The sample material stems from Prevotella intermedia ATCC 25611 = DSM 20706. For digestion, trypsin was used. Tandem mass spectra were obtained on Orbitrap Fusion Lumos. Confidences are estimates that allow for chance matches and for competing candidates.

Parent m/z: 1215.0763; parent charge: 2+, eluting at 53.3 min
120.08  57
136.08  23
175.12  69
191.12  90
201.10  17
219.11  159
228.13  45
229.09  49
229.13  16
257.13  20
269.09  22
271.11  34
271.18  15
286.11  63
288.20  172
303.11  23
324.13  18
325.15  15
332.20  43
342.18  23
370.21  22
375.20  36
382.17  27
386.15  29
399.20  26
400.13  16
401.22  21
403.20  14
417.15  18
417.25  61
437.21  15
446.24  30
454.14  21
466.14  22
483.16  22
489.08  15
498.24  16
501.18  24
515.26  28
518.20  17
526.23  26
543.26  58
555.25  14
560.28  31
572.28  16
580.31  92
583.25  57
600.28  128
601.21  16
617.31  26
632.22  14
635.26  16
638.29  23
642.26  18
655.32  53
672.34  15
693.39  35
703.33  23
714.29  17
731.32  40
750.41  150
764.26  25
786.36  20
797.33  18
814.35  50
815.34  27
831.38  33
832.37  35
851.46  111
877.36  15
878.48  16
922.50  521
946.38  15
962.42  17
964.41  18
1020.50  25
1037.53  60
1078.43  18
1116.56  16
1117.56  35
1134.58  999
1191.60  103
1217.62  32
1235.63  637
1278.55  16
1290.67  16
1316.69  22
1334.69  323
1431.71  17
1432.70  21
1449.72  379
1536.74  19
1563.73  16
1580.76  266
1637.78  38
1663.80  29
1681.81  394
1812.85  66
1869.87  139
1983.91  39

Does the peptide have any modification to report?
None.

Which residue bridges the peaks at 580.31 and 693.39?
The gap comes to 113.08. The residue that fits is leucine or isoleucine (L/I), residue mass 113.08.

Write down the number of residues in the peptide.
22 residues long.

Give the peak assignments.
immonium F = 120.08; immonium Y = 136.08; y1 = 175.12; a2 = 191.12; int(NN-CO) = 201.10; b2 = 219.11; int(LN) = 228.13; int(NN) = 229.09; y2-NH3 = 271.18; int(NNG) = 286.11; y2 = 288.20; int(NGM) = 303.11; b3 = 332.20; int(LNN) = 342.18; int(FLN) = 375.20; int(LNNG) = 399.20; int(NNGM) = 417.15; y3 = 417.25; b4 = 446.24; b5-NH3 = 543.26; b5 = 560.28; y4 = 580.31; b6-NH3 = 600.28; b6 = 617.31; y5 = 693.39; b7-NH3 = 731.32; y6 = 750.41; b8-H2O = 831.38; b8-NH3 = 832.37; y7 = 851.46; y8 = 922.50; b9-H2O = 962.42; y9-NH3 = 1020.50; y9 = 1037.53; b10-NH3 = 1078.43; y10-H2O = 1116.56; y10-NH3 = 1117.56; y10 = 1134.58; y11-H2O = 1217.62; y11 = 1235.63; b12-NH3 = 1278.55; y12-H2O = 1316.69; y12 = 1334.69; y13-H2O = 1431.71; y13-NH3 = 1432.70; y13 = 1449.72; y14-NH3 = 1563.73; y14 = 1580.76; y15-H2O = 1663.80; y15 = 1681.81; y16 = 1812.85; y17 = 1869.87; y18 = 1983.91

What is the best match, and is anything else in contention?
AFLNNGMTMDVTPDATGLYELR
Estimated probability: 99%

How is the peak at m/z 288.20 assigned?
Ion y2 is the peak at m/z 288.20: the last 2 residues (LR), charge 1+.